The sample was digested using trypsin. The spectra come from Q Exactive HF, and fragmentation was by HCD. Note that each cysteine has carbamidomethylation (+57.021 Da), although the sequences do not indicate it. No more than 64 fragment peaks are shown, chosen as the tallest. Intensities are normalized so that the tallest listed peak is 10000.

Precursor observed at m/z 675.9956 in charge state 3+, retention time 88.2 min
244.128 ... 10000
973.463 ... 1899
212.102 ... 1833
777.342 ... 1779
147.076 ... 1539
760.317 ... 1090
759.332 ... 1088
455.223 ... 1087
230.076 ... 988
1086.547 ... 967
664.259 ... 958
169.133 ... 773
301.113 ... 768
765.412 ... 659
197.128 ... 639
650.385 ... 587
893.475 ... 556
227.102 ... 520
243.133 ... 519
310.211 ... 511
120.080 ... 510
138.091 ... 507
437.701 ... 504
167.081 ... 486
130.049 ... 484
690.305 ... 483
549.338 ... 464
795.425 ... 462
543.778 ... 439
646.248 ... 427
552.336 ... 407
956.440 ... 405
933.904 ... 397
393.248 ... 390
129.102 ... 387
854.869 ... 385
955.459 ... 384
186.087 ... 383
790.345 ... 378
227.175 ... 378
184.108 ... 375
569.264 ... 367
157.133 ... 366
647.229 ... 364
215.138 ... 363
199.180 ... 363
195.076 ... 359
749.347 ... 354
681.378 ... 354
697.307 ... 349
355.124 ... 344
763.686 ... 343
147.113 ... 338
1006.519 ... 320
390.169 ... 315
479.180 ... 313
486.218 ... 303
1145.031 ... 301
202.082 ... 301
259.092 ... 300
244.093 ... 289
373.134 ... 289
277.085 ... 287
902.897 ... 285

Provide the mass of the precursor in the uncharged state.
2024.965 Da; that is (m/z − 1.00728) times 3.

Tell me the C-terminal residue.
That is glutamine (Q).

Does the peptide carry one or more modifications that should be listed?
Yes. What should be reported: oxidation on M5.

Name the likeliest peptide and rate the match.
ANTTM[Oxidation]EIPVLLEENPNPQ
Confidence in the match: high
Not ruled out: none

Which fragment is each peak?
mz,ion
147.076,y1
244.128,y2
455.223,y4
569.264,y5
186.087,b2
664.259,b6
777.342,b7
973.463,b9
1086.547,b10
130.049,y1-17
227.102,y2-17
646.248,b6-18
647.229,b6-17
759.332,b7-18
760.317,b7-17
955.459,b9-18
956.440,b9-17
749.347,a7
169.133,internal-PV-28
184.108,internal-NP-28
197.128,internal-PV
199.180,internal-LL-28
212.102,internal-NP
215.138,internal-EI-28
227.175,internal-LL
243.133,internal-EI
244.093,internal-EN
259.092,internal-EE
277.085,internal-M[Oxidation]E
310.211,internal-IPV
355.124,internal-EEN-18
373.134,internal-EEN
390.169,internal-M[Oxidation]EI
479.180,internal-TTM[Oxidation]E
486.218,internal-LEEN
552.336,internal-PVLLE
681.378,internal-PVLLEE

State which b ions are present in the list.
b2, b6, b7, b9 and b10.

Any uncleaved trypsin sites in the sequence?
Count: 0.

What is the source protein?
PDZ domain-containing protein (NVIE_002040, A0A060HMI8), residues 138 to 155.